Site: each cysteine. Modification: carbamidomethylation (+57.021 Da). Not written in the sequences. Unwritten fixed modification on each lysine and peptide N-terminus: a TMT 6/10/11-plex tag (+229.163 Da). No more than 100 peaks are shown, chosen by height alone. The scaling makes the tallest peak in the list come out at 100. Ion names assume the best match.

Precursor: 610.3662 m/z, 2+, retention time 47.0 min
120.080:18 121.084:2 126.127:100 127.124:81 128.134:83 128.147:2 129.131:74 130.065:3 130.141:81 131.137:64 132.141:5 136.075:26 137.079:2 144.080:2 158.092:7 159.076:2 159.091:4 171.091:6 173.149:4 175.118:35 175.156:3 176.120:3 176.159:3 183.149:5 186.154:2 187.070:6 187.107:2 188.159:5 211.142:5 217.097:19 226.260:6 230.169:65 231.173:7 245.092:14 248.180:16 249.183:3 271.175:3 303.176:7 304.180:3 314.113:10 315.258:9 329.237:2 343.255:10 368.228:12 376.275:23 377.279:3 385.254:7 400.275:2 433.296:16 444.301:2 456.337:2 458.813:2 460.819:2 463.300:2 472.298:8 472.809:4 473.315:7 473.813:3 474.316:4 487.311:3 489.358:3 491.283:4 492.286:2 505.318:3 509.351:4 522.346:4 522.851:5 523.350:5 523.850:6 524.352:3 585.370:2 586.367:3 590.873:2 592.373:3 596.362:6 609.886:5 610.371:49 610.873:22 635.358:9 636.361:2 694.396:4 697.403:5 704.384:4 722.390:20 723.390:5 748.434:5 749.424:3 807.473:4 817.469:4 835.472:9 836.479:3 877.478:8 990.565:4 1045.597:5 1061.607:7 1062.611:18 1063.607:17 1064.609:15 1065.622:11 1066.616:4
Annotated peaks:
ion	m/z
y1 +R	175.118
y3 +PL	385.254
y5 +SI	585.370
y6 +Y	748.434
y7 +E	877.478
b1 +I	343.255
b2 +E	472.298
b3 +Y	635.358
b4 +S	722.390
b5 +I	835.472
y1-NH3	158.092
y2-NH3	271.175
y3-NH3	368.228
b4-H2O	704.384
b5-H2O	817.469
a1	315.258
a2	444.301
a4	694.396
a5	807.473
immonium Y	136.075
tag ion	230.169
tag reporter	126.127
tag reporter	127.124
tag reporter	128.134
tag reporter	129.131
tag reporter	130.141
tag reporter	131.137
tag reporter isotope	132.141
immonium Y isotope	137.079
y1 isotope	176.120
tag ion isotope	231.173
b3 isotope	636.361
b4 isotope	723.390
b5 isotope	836.479
Peptide: IEYSIPLR [99%]
PTMs: only the fixed ones
Formula: C54[13C]4H95N12[15N]O15
Theoretical neutral mass: 1218.7175 Da
Precursor error: +0.3 ppm
Explained intensity: 63%
Backbone bonds with an ion: 6 of 7
From protein: Probable C-mannosyltransferase DPY19L4 (DPY19L4, Q7Z388)
Observed mass: 1218.718 Da
Residues the ladder does not order: P6-L7

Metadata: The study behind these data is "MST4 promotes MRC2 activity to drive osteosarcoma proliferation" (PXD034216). Organism(s): Homo sapiens. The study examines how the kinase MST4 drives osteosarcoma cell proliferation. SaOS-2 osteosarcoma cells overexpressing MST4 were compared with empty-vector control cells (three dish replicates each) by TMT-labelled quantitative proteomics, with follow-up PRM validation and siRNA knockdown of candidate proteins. Sample conditions: strain: SaOS-2; material: osteosarcoma cells; tmt mix: MST4 overexpression and empty vector control, three replicates each. Protein digestion was performed with trypsin. Instrument = Orbitrap Fusion; fragmentation = HCD.